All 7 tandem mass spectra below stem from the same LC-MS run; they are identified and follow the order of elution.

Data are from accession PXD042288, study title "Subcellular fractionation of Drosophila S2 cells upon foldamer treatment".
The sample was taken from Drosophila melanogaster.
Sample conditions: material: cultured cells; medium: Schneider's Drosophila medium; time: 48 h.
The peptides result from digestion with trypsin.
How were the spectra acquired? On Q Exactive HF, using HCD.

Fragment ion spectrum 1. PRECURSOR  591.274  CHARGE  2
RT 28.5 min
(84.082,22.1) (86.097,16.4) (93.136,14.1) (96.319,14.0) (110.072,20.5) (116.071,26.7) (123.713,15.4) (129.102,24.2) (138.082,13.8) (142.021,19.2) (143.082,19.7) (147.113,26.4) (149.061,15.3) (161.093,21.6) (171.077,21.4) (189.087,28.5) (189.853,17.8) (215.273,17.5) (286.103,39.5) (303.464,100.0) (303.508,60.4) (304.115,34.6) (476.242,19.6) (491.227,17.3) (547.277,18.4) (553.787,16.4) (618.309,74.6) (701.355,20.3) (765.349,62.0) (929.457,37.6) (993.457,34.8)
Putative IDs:
1) STDLM[Oxidation]AAEAEK (0.99)
Calculated monoisotopic mass: 1180.5282 Da
Bond coverage: 7 of 10
Species: Drosophila melanogaster
Interpreted peaks: 147.113 (y1), 476.242 (y4), 547.277 (y5), 618.309 (y6), 765.349 (y7), 993.457 (y9), 189.087 (b2), 304.115 (b3), 129.102 (y1-H2O), 929.457 (y9-CH4SO), 171.077 (b2-H2O), 286.103 (b3-H2O), 161.093 (a2), 143.082 (internal-AA), 84.082 (Imm-K-NH3), 86.097 (Imm-L/I)

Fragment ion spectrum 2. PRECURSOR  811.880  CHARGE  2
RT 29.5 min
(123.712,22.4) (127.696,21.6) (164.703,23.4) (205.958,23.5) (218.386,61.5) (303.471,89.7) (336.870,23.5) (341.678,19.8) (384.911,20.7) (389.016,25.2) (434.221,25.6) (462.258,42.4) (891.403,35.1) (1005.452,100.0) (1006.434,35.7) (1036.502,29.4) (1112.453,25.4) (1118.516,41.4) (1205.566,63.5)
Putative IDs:
1) TSTQSINENADSVEK (0.90)
Calculated monoisotopic mass: 1621.7431 Da
Bond coverage: 5 of 14
Species: Drosophila melanogaster
Interpreted peaks: 462.258 (y4), 891.403 (y8), 1005.452 (y9), 1118.516 (y10), 1205.566 (y11)

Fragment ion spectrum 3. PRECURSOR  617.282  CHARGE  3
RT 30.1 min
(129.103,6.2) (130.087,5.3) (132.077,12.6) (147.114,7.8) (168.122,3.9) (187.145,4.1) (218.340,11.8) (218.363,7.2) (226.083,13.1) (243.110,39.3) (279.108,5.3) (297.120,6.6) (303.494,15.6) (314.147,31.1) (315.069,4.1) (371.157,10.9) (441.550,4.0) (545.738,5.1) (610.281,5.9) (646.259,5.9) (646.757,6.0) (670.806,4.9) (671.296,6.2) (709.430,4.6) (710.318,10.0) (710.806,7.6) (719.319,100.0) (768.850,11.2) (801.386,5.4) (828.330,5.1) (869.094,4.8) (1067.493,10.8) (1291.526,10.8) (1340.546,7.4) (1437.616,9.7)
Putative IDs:
1) NQAVPGTDGERDSNFDK (0.90)
Calculated monoisotopic mass: 1848.8238 Da
Bond coverage: 7 of 16
Species: Drosophila melanogaster
Interpreted peaks: 147.114 (y1), 610.281 (y5), 1067.493 (y9), 1340.546 (y12), 1437.616 (y13), 719.319 (y13(2+)), 768.850 (y14(2+)), 243.110 (b2), 314.147 (b3), 129.103 (y1-H2O), 130.087 (y1-NH3), 710.318 (y13-H2O(2+)), 710.806 (y13-NH3(2+)), 226.083 (b2-NH3), 297.120 (b3-NH3), 371.157 (internal-PGTD)

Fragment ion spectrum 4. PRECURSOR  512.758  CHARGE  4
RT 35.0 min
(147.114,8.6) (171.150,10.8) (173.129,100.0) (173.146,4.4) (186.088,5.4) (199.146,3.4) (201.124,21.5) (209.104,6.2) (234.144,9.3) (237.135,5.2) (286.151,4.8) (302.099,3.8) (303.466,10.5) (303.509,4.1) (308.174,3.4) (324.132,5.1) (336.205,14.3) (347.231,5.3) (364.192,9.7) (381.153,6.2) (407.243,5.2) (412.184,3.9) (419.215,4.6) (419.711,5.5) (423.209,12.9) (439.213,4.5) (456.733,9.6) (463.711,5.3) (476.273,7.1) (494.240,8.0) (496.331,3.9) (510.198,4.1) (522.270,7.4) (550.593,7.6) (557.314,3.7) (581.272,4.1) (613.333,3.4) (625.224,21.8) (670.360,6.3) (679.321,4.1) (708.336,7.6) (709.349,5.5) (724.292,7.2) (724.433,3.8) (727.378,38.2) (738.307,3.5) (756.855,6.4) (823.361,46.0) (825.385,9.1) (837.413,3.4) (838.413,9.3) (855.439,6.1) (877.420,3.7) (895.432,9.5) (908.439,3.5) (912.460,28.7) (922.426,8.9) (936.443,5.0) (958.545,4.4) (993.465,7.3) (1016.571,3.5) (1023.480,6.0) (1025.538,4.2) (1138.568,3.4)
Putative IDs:
1) TVVVHADADDLGQGGHELSK (0.99)
Calculated monoisotopic mass: 2046.9970 Da
Bond coverage: 13 of 19
Species: Drosophila melanogaster
Interpreted peaks: 147.114 (y1), 234.144 (y2), 347.231 (y3), 476.273 (y4), 613.333 (y5), 670.360 (y6), 727.378 (y7), 364.192 (y7(2+)), 855.439 (y8), 912.460 (y9), 456.733 (y9(2+)), 1025.538 (y10), 756.855 (y15(2+)), 825.385 (y16(2+)), 550.593 (y16(3+)), 201.124 (b2), 1023.480 (b10), 838.413 (y8-NH3), 419.215 (y8-H2O(2+)), 419.711 (y8-NH3(2+)), 895.432 (y9-NH3), 709.349 (b15-H2O(2+)), 173.129 (a2), 171.150 (internal-VV-CO), 186.088 (internal-GQ), 199.146 (internal-VV), 209.104 (internal-HA), 237.135 (internal-VH), 302.099 (internal-DAD), 308.174 (internal-VHA), 324.132 (internal-HAD), 336.205 (internal-VVH), 381.153 (internal-GGHE), 407.243 (internal-VVHA)

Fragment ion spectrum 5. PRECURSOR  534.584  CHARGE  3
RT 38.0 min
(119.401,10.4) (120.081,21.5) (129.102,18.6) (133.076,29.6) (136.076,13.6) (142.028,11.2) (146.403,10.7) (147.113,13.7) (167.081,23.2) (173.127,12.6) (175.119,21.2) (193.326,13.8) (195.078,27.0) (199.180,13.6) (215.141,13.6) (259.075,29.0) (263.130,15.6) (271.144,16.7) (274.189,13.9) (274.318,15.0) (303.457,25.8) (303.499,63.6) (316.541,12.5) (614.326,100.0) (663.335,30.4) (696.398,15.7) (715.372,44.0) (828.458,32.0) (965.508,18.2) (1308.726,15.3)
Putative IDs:
1) EM[Oxidation]SSWHLTPNEVR (0.99)
Calculated monoisotopic mass: 1600.7304 Da
Bond coverage: 6 of 12
Species: Drosophila melanogaster
Interpreted peaks: 175.119 (y1), 274.189 (y2), 614.326 (y5), 715.372 (y6), 828.458 (y7), 663.335 (y11(2+)), 259.075 (b2-H2O), 215.141 (internal-LT)

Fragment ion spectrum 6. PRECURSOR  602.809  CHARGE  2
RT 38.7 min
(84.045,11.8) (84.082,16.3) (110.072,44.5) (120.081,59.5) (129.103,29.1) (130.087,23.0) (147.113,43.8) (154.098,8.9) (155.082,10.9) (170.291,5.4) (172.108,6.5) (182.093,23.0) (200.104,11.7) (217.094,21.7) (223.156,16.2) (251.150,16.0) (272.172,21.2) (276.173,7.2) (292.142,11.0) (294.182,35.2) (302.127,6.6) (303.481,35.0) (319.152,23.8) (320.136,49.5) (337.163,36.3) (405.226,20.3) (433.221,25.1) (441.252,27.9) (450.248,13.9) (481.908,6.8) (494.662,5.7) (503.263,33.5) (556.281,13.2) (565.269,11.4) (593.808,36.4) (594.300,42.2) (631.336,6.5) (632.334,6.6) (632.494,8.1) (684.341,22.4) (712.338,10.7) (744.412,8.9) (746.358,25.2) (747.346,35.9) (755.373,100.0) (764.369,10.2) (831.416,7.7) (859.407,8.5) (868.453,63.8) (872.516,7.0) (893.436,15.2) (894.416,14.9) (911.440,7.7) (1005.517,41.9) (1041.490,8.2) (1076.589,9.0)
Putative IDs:
1) QAHIAQDFFK (0.99)
Calculated monoisotopic mass: 1203.6037 Da
Bond coverage: 8 of 9
Species: Drosophila melanogaster
Interpreted peaks: 147.113 (y1), 294.182 (y2), 441.252 (y3), 556.281 (y4), 684.341 (y5), 755.373 (y6), 868.453 (y7), 1005.517 (y8), 503.263 (y8(2+)), 200.104 (b2), 337.163 (b3), 450.248 (b4), 764.369 (b7), 911.440 (b8), 129.103 (y1-H2O), 130.087 (y1-NH3), 276.173 (y2-H2O), 182.093 (b2-H2O), 319.152 (b3-H2O), 320.136 (b3-NH3), 433.221 (b4-NH3), 631.336 (b6-H2O), 746.358 (b7-H2O), 747.346 (b7-NH3), 893.436 (b8-H2O), 894.416 (b8-NH3), 1041.490 (b9-NH3), 172.108 (a2), 593.808 (precursor-H2O(2+)), 594.300 (precursor-NH3(2+)), 223.156 (internal-HI-CO), 251.150 (internal-HI), 84.045 (Imm-Q-NH3), 84.082 (Imm-K-NH3), 110.072 (Imm-H), 120.081 (Imm-F)

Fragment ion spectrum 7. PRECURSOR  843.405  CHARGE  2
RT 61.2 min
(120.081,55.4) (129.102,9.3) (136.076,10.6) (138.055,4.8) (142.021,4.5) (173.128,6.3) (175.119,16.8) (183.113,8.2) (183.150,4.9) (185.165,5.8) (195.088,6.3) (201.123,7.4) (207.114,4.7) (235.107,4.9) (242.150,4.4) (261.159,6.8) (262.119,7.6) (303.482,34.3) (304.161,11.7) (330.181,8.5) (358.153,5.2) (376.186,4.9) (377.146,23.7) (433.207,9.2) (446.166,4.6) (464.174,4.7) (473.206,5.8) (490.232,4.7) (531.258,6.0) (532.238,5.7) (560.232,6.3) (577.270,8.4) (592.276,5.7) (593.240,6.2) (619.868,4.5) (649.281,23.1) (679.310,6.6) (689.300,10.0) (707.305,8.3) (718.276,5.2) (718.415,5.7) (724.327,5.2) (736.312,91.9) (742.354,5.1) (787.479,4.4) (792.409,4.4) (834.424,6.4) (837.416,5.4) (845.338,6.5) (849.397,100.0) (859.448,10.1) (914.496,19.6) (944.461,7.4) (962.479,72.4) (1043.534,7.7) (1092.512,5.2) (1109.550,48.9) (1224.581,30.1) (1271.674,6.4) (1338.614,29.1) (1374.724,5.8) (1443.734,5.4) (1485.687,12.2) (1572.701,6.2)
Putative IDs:
1) LSFNDFLLSSEEER (0.99)
Calculated monoisotopic mass: 1684.7944 Da
Bond coverage: 12 of 13
Species: Drosophila melanogaster
Interpreted peaks: 175.119 (y1), 304.161 (y2), 433.207 (y3), 649.281 (y5), 736.312 (y6), 849.397 (y7), 962.479 (y8), 1109.550 (y9), 1224.581 (y10), 1338.614 (y11), 1485.687 (y12), 1572.701 (y13), 201.123 (b2), 577.270 (b5), 724.327 (b6), 837.416 (b7), 944.461 (y8-H2O), 1092.512 (y9-NH3), 183.113 (b2-H2O), 330.181 (b3-H2O), 560.232 (b5-NH3), 707.305 (b6-NH3), 173.128 (a2), 207.114 (internal-SF-CO), 235.107 (internal-SF), 261.159 (internal-FL), 262.119 (internal-FN), 376.186 (internal-DFL), 377.146 (internal-FND), 490.232 (internal-NDFL), 120.081 (Imm-F)